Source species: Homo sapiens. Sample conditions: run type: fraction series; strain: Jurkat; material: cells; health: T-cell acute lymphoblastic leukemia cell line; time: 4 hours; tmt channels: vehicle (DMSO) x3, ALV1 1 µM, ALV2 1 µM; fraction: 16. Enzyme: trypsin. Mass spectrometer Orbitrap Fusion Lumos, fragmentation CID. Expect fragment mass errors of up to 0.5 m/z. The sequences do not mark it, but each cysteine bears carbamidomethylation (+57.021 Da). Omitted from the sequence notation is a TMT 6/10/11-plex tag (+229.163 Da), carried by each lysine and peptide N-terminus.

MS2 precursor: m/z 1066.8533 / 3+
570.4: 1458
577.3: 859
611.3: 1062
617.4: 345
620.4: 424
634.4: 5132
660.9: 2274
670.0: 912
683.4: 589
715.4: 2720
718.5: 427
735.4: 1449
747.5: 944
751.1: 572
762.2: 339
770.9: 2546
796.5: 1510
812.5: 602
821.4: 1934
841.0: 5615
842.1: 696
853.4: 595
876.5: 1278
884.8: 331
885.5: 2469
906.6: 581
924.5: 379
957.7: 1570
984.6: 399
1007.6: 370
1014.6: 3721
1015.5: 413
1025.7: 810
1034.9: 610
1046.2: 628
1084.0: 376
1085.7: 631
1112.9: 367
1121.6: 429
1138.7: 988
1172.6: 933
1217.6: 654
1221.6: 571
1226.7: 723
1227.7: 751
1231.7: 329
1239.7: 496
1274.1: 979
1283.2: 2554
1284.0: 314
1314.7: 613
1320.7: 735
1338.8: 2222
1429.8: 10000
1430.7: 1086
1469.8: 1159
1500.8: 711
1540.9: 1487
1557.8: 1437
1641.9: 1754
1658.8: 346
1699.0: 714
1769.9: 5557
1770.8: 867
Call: QTSATSTTMTVMATGAPCSAGPLLGPSM(+15.99)AR 0.99
Mods: oxidation on M28
Formula: C128[13C]4H225N36[15N]O46S4
Monoisotopic mass: 3197.5392 Da
Share of listed intensity explained: 72%
Bond coverage: 18 of 29
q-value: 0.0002
From protein: Host cell factor 1 (HCFC1, P51610)
Residues: 1170-1199
Neutral mass: 3197.538 Da
Ions assigned: 577.3 (y5); 634.4 (y6); 747.5 (y7); 957.7 (y9); 1014.6 (y10); 1085.7 (y11); 1172.6 (y12); 1429.8 (y14); 715.4 (y14(2+)); 1500.8 (y15); 751.1 (y15(2+)); 1557.8 (y16); 1658.8 (y17); 718.5 (b5); 906.6 (b7); 1007.6 (b8); 1138.7 (b9); 1239.7 (b10); 1338.8 (b11); 670.0 (b11(2+)); 1469.8 (b12); 735.4 (b12(2+)); 1540.9 (b13); 1641.9 (b14); 1699.0 (b15); 1769.9 (b16); 885.5 (b16(2+)); 1226.7 (b23(2+)); 1314.7 (y13-H2O); 1221.6 (b10-H2O); 1320.7 (b11-H2O); 841.0 (b15-H2O(2+)); 876.5 (b16-H2O(2+)); 1015.5 (y10 13C); 1430.7 (y14 13C); 1770.8 (b16 13C)